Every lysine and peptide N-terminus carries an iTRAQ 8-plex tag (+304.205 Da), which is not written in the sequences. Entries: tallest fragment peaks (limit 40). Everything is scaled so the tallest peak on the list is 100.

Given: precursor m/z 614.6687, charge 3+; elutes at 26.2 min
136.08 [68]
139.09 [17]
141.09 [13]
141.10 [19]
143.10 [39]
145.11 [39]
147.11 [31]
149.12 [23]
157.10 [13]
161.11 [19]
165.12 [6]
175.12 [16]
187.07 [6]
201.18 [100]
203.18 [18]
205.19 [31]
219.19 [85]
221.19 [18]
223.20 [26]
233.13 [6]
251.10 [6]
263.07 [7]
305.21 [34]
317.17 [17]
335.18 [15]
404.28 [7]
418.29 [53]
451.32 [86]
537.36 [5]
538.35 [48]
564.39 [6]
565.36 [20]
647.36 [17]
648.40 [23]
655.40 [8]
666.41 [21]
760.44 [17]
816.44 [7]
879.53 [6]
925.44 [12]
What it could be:
  LFTVNM(ox)DYSK | very high
Modified residues: oxidation on M6; Formula: C69[13C]14H132N18[15N]2O24S; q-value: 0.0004; Neutral mass: 1840.984 Da; Residues whose order the peaks leave open: V4-N5, D7-Y8
Fragment matches: Y immonium (136.08); whole tag (305.21); b1 (418.29); y1 (451.32); a2 (537.36); y2 (538.35); b2 (565.36); b3-H2O (648.40); b3 (666.41); y4 (816.44); b5 (879.53)

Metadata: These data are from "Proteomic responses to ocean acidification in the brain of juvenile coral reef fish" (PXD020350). The sample derives from Acanthochromis polyacanthus. The sample: material: whole brain; time: juvenile, 5 weeks old; extract: protein, tryptic peptides, SCX fractionated; mixed channels: control and elevated CO2 (short-term, long-term, inter-generational) for sensitive and tolerant parental phenotypes. Digestion of the proteins employed trypsin. These spectra were measured on Q Exactive HF.